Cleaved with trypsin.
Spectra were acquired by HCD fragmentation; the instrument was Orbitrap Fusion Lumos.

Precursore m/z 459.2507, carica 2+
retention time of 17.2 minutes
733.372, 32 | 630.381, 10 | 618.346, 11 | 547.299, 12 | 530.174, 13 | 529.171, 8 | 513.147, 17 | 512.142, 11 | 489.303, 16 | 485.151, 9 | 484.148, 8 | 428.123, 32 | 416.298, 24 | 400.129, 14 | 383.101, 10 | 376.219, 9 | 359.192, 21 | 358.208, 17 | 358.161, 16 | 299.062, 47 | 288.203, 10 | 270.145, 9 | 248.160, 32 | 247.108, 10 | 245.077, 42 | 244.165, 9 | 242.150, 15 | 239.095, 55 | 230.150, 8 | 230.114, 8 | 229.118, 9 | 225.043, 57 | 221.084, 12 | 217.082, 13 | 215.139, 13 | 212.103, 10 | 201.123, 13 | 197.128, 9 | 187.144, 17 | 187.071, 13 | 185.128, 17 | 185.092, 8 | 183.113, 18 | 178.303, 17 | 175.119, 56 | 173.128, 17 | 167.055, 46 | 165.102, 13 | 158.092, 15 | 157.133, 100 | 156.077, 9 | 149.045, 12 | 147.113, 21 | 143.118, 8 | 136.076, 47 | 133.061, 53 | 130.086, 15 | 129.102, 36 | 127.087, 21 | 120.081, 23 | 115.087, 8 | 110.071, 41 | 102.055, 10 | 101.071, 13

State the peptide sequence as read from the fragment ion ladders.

For precursor m/z 459.2507 and charge 2+: neutral mass 916.487 Da.

In the y series, reading runs from the C-terminus and begins at water plus a proton (19.018):
y1 147.113: +128.095 = K
y2 248.160: +101.047 = T
y3 376.219: +128.059 = Q
y4 489.303: +113.084 = L/I
y5 618.346: +129.043 = E
y6 733.372: +115.026 = D
Delta (MH+ - last y): 184.12 = possibly A + L/I

These steps get as far as <gap 184.12>DELQTK, leaving the gaps open. Any L could be I.

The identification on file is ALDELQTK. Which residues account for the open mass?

Gap 184.12 -> AL (184.121)
Its calculated mass is 916.487 Da, and the precursor gives 916.487.

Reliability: 99%
Ions assigned:
* 101.071 = imm Q
* 102.055 = imm E
* 129.102 = y1-H2O
* 130.086 = y1-NH3
* 147.113 = y1
* 157.133 = a2
* 185.128 = b2
* 230.150 = y2-H2O
* 248.160 = y2
* 358.161 = int(LDE)
* 358.208 = y3-H2O
* 359.192 = y3-NH3
* 376.219 = y3
* 489.303 = y4
* 618.346 = y5
* 733.372 = y6